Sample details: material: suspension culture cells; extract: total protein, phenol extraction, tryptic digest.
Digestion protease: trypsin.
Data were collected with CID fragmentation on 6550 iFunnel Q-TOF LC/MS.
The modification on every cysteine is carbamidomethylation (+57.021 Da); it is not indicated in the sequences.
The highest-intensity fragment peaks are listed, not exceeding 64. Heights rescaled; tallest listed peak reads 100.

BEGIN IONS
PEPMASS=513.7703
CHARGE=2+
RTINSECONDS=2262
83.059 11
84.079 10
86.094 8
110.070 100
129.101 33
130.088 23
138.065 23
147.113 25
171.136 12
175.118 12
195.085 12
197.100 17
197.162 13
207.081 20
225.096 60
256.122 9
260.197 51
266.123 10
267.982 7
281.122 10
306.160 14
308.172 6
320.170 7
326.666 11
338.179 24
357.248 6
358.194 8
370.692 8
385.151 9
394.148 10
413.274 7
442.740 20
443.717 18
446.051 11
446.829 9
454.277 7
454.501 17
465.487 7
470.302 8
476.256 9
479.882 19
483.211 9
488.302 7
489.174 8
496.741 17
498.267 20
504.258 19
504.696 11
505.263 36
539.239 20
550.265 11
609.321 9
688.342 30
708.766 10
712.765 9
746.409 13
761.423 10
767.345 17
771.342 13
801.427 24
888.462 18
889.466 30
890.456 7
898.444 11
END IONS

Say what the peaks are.
y1	147.113
y2	260.197
y4	488.302
y6	761.423
y7	889.466
b2	266.123
b4	539.239
b5²⁺	326.666
b6	767.345
y1-H2O	129.101
y1-NH3	130.088
y3-NH3	358.194
y4-H2O	470.302
precursor-NH3²⁺	505.263
imm. L/I	86.094
imm. H	110.070

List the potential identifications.
1. HQCIIDLK - probable, 90%

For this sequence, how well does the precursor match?
Compared with the calculated m/z (513.7737), the error amounts to -6.6 ppm.

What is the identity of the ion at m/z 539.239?
m/z 539.239, ion b4, the first 4 residues (HQCI), charge 1+.

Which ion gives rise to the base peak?
The peak at m/z 110.070 is assigned to imm. H, which represents the immonium ion of histidine.